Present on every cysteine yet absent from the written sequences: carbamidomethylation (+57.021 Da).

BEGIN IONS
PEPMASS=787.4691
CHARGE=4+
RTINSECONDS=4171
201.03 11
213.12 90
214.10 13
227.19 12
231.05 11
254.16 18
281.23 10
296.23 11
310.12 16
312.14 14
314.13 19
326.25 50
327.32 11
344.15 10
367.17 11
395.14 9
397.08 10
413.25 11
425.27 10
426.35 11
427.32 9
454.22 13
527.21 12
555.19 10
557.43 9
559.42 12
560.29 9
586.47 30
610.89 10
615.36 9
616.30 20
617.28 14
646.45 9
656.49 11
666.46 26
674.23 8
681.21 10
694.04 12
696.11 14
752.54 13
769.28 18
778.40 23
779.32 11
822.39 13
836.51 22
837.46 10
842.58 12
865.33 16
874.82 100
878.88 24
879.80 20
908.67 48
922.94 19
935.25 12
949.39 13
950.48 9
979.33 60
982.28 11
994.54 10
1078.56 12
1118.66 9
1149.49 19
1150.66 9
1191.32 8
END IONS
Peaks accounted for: 310.12 y(2); 666.46 y(5); 836.51 y(7); 1078.56 y(9); 1149.49 y(10); 610.89 y(11)^2; 646.45 y(12)^2; 752.54 y(14)^2; 979.33 y(19)^2; 874.82 y(26)^3; 213.12 b(2); 326.25 b(3); 425.27 b(4); 822.39 b(17)^2; 696.11 b(14)^2 or y(13)^2; 878.88 y(17)^2 or b(18)^2; 908.67 y(27)^3 or b(28)^3; 837.46 y(7) iso1; 1150.66 y(10) iso1
ID: IVLVTPPGKDGLLSPGVLVAAAELGIKDIYK (very strong, 99%)
Mods: none | Elemental formula: C147H248N34O41 | Theoretical neutral mass: 3145.8366 Da | Precursor error: +3.4 ppm | Bond coverage: 13 of 30 | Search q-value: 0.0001 | Order not fixed by the main ion series: I1-V2, P6-L12, L13-V17, L18-V19, E23-L24, G25-I26, K27-I29, Y30-K31

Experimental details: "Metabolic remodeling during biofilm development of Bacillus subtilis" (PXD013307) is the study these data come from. Species of origin: Bacillus subtilis subsp. subtilis NCIB 3610 = ATCC 6051 = DSM 10. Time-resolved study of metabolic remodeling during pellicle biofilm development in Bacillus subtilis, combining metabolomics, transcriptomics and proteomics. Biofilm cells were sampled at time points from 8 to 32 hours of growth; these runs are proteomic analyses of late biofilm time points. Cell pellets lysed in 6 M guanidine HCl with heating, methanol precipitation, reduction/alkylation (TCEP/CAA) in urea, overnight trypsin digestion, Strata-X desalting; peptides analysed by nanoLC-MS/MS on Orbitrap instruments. Sample conditions: strain: NCIB 3610; material: pellicle biofilm cells; time: 32 h. Proteolysis: trypsin. Note that fragmentation was by HCD. Expect fragment mass errors of up to 0.5 m/z.